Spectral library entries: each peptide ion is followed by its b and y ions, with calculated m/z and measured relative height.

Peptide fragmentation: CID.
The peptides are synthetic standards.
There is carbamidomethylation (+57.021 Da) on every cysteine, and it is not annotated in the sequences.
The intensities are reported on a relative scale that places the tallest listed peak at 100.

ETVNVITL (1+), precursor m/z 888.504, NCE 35
(444.209,7%) b_4,
(445.302,4%) y_4,
(543.277,55%) b_5,
(559.345,9%) y_5,
(656.361,100%) b_6,
(658.413,7%) y_6,
(757.409,48%) b_7,
(759.461,4%) y_7

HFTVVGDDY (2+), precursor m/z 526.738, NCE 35
(182.081,30%) y_1,
(297.108,34%) y_2,
(321.174,1%) b_6++,
(378.687,2%) b_7++,
(386.182,3%) b_3,
(412.135,6%) y_3,
(436.201,11%) b_8++,
(469.157,57%) y_4,
(485.251,50%) b_4,
(568.225,52%) y_5,
(584.319,98%) b_5,
(641.341,9%) b_6,
(667.293,2%) y_6,
(756.367,52%) b_7,
(871.394,100%) b_8

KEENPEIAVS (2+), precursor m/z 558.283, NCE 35
(205.118,2%) y_2,
(276.155,1%) y_3,
(456.227,13%) b_8++,
(501.230,3%) b_4,
(505.761,100%) b_9++,
(615.335,2%) y_6,
(840.410,5%) b_7,
(911.447,8%) b_8,
(1010.515,1%) b_9

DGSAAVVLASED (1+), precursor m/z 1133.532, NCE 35
(501.230,4%) b_6,
(534.241,5%) y_5,
(600.299,23%) b_7,
(633.309,13%) y_6,
(713.383,32%) b_8,
(732.377,2%) y_7,
(784.420,100%) b_9,
(803.415,2%) y_8,
(871.452,48%) b_10,
(874.452,5%) y_9,
(961.484,1%) y_10,
(1000.495,56%) b_11,
(1018.505,11%) y_11

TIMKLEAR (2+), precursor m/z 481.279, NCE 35
(175.119,6%) y_1,
(215.139,29%) b_2,
(244.645,2%) y_4++,
(246.156,57%) y_2,
(308.692,4%) y_5++,
(346.180,7%) b_3,
(358.704,4%) b_6++,
(374.213,85%) y_6++,
(375.199,22%) y_3,
(394.223,4%) b_7++,
(430.755,12%) y_7++,
(474.274,20%) b_4,
(488.283,43%) y_4,
(587.359,14%) b_5,
(616.378,40%) y_5,
(716.401,45%) b_6,
(747.418,100%) y_6,
(787.438,4%) b_7

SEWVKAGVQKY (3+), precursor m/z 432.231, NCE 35
(182.081,1%) y_1,
(217.082,13%) b_2,
(310.176,1%) y_2,
(397.232,3%) y_7++,
(403.161,2%) b_3,
(446.766,6%) y_8++,
(539.806,100%) y_9++,
(557.306,1%) b_10++

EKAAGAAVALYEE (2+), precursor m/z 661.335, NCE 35
(258.145,4%) b_2,
(264.642,14%) b_6++,
(277.103,29%) y_2,
(300.161,5%) b_7++,
(329.182,8%) b_3,
(385.214,9%) b_9++,
(400.219,9%) b_4,
(440.166,71%) y_3,
(441.756,4%) b_10++,
(457.241,6%) b_5,
(523.287,12%) b_11++,
(528.278,59%) b_6,
(553.250,43%) y_4,
(587.809,55%) b_12++,
(596.814,10%) y_12++,
(599.315,23%) b_7,
(624.288,100%) y_5,
(698.383,62%) b_8,
(723.356,33%) y_6,
(769.420,37%) b_9,
(794.393,47%) y_7,
(865.430,31%) y_8,
(882.504,97%) b_10,
(922.452,22%) y_9,
(993.489,14%) y_10,
(1045.568,73%) b_11,
(1064.526,16%) y_11,
(1174.610,21%) b_12

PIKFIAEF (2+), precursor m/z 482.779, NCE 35
(166.086,24%) y_1,
(211.144,18%) b_2,
(295.129,8%) y_2,
(335.718,1%) b_6++,
(339.239,5%) b_3,
(366.166,11%) y_3,
(377.710,9%) y_6++,
(400.239,100%) b_7++,
(434.252,3%) y_7++,
(486.307,4%) b_4,
(599.392,21%) b_5,
(626.318,9%) y_5,
(670.429,34%) b_6,
(754.413,77%) y_6,
(799.471,61%) b_7,
(867.497,14%) y_7

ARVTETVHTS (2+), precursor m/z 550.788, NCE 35
(207.098,3%) y_2,
(228.146,1%) b_2,
(327.214,2%) b_3,
(344.156,12%) y_3,
(428.262,1%) b_4,
(443.225,2%) y_4,
(447.743,81%) b_8++,
(498.267,100%) b_9++,
(515.270,1%) y_9++,
(544.273,5%) y_5,
(557.304,4%) b_5,
(658.352,5%) b_6,
(757.420,50%) b_7,
(873.431,1%) y_8,
(894.479,10%) b_8

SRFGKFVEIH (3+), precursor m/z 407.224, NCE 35
(156.077,40%) y_1,
(244.140,10%) b_2,
(249.140,5%) y_4++,
(269.161,35%) y_2,
(288.666,15%) b_5++,
(322.674,40%) y_5++,
(362.200,45%) b_6++,
(386.721,50%) y_6++,
(391.209,15%) b_3,
(398.203,100%) y_3,
(448.230,25%) b_4,
(476.256,60%) b_8++,
(488.766,10%) y_8++,
(497.272,50%) y_4,
(532.798,30%) b_9++,
(576.325,55%) b_5,
(644.340,20%) y_5

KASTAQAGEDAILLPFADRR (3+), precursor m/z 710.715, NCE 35
(287.171,1%) b_3,
(331.220,13%) y_2,
(381.206,4%) y_6++,
(388.219,2%) b_4,
(437.748,3%) y_7++,
(459.256,3%) b_5,
(480.225,1%) b_10++,
(494.290,4%) y_8++,
(515.744,2%) b_11++,
(550.832,2%) y_9++,
(572.286,4%) b_12++,
(586.351,32%) y_10++,
(587.315,13%) b_6,
(628.828,4%) b_13++,
(643.864,6%) y_11++,
(658.352,6%) b_7,
(664.353,2%) y_5,
(685.370,5%) b_14++,
(733.896,1%) b_15++,
(736.896,28%) y_13++,
(761.405,9%) y_6,
(772.415,34%) y_14++,
(807.430,2%) b_16++,
(836.444,26%) y_15++,
(842.949,3%) b_17++,
(844.416,3%) b_9,
(871.963,34%) y_16++,
(874.489,3%) y_7,
(900.462,6%) b_18++,
(922.487,29%) y_17++,
(959.443,10%) b_10,
(966.003,82%) y_18++,
(978.513,8%) b_19++,
(987.573,4%) y_8,
(1001.521,100%) y_19++,
(1030.480,3%) b_11,
(1143.564,3%) b_12,
(1171.695,3%) y_10,
(1256.648,4%) b_13,
(1369.732,5%) b_14,
(1799.917,5%) b_18

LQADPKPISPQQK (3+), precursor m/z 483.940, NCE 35
(242.150,11%) b_2,
(313.187,1%) b_3,
(399.229,6%) y_7++,
(428.214,27%) b_4,
(475.769,2%) b_9++,
(511.803,100%) y_9++,
(569.317,2%) y_10++,
(587.315,2%) y_5,
(604.835,22%) y_11++,
(653.362,1%) b_6,
(668.865,4%) y_12++,
(797.452,10%) y_7

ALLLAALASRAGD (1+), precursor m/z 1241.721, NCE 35
(411.297,4%) b_4,
(418.204,4%) y_4,
(482.334,14%) b_5,
(505.237,4%) y_5,
(553.371,41%) b_6,
(576.274,8%) y_6,
(666.455,27%) b_7,
(689.358,6%) y_7,
(737.492,18%) b_8,
(760.395,10%) y_8,
(824.524,4%) b_9,
(831.432,10%) y_9,
(944.516,12%) y_10,
(980.625,92%) b_10,
(1051.662,24%) b_11,
(1057.600,16%) y_11,
(1108.684,100%) b_12,
(1170.684,6%) y_12